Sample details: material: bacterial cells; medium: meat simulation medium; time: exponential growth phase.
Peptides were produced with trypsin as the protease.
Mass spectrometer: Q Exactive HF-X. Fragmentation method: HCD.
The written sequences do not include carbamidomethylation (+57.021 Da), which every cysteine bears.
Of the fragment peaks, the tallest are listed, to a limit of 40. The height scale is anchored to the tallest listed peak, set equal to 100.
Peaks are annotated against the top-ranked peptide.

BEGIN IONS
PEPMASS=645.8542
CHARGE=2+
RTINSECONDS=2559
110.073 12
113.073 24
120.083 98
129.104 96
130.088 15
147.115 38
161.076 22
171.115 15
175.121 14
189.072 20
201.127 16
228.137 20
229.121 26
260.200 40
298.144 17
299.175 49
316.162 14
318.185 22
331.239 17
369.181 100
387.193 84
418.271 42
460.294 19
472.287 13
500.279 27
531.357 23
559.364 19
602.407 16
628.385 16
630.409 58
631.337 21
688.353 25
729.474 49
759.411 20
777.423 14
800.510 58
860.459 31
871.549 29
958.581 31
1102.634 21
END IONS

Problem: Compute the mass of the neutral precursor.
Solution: Take the m/z, subtract 1.00728, multiply what remains by 2, and you get 1289.694 Da.

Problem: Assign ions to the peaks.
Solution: 175.121 [y1 +R], 460.294 [y4 +ATI], 559.364 [y5 +V], 729.474 [y7 +VA], 800.510 [y8 +A], 871.549 [y9 +A], 958.581 [y10 +S], 1102.634 [y12 +GS], 189.072 [b2 +GM], 161.076 [a2]

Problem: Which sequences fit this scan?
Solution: GMGSSAAVAVATIR
Probability correct: 99%